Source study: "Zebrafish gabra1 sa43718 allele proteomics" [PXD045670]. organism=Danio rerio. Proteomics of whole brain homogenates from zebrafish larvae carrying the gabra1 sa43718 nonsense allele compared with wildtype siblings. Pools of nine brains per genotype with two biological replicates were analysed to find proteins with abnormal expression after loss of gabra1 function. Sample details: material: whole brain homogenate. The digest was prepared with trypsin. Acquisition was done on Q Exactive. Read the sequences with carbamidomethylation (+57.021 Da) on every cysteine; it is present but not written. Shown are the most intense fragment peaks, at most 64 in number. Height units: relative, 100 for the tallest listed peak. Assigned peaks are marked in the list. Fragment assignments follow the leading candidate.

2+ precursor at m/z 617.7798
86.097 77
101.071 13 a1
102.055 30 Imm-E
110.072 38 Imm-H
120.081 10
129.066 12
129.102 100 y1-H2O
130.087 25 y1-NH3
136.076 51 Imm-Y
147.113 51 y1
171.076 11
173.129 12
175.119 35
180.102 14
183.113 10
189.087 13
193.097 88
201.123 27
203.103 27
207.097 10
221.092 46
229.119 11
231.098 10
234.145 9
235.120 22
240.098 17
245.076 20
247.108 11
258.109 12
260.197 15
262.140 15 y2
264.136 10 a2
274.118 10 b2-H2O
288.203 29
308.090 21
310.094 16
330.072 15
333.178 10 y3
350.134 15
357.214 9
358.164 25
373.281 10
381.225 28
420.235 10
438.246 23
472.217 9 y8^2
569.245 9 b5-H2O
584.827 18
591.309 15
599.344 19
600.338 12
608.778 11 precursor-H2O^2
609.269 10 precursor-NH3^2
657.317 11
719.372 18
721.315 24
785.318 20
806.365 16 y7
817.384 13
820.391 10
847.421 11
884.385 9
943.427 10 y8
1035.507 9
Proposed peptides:
* QYHSAWEADK (confidence 0.99)
PTMs: none; Formula: C55H75N15O18; Share of listed intensity explained: 32%; Bond coverage: 5 of 9; Species: Danio rerio; Precursor neutral mass: 1233.545 Da